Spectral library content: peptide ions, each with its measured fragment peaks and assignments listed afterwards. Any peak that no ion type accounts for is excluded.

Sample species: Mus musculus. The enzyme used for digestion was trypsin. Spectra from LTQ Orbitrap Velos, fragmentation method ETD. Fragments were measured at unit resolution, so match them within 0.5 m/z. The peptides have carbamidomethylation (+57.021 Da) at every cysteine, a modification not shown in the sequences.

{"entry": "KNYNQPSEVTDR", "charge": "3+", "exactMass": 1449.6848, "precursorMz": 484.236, "peak_mz": [260.14,274.09,423.31,474.24,537.20,603.32,762.35,849.41,915.37,978.48,1029.30,1077.50,1178.56,1192.57,1293.53], "i": [489,686,519,205,546,642,460,1000,660,318,422,217,428,751,765], "annotation": ["c2","z2","c3","z4","c4","z5","c6","c7","z8","c8","z9","c9","c10","z10","c11"]}
Certainty: confident